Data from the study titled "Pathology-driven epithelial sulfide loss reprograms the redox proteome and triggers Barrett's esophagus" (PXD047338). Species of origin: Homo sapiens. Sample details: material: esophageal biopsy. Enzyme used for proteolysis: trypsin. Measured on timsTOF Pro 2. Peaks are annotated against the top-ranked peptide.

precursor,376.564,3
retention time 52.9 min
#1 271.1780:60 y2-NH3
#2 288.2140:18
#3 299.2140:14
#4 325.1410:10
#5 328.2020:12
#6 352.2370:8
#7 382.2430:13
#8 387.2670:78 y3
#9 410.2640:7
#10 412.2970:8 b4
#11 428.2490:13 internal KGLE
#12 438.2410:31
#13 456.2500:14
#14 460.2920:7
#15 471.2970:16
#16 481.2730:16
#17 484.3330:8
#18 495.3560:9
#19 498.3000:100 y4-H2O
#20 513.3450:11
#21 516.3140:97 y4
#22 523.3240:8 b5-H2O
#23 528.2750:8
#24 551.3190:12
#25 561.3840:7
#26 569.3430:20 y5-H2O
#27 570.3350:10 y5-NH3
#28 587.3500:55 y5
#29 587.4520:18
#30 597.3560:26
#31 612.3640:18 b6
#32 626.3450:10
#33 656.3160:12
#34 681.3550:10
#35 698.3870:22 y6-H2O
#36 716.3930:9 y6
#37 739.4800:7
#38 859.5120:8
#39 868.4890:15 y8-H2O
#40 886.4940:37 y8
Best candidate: LKGLEAEVLR
Match confidence: high, 99%
Molecular formula: C50H90N14O15
Calculated mass: 1126.6710 Da
Share of listed intensity explained: 64%
Backbone bonds with an ion: 5 of 9
Measured neutral mass: 1126.670 Da
Stretches of unproven order: L1-K2, G3-L4, V8-R10